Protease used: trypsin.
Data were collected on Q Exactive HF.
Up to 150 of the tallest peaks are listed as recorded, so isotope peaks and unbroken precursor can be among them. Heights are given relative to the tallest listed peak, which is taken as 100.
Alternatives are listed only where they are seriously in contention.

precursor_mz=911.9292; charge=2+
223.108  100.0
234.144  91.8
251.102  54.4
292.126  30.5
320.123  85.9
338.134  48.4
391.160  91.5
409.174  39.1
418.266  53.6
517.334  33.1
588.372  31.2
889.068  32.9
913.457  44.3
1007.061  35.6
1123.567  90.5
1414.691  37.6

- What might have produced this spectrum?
    SYSAYQSM[Oxidation]TEAAVAISK - 99%

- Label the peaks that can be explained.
  223.108 a2, 234.144 y2, 251.102 b2, 320.123 b3-H2O, 338.134 b3, 391.160 b4-H2O, 409.174 b4, 418.266 y4, 517.334 y5, 588.372 y6, 1123.567 y11, 1414.691 y13

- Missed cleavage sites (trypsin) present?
  None present.

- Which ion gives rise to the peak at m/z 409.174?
  At m/z 409.174 the ion is b4, which denotes the first 4 residues (SYSA), charge 1+.

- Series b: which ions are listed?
  b2, b3 and b4.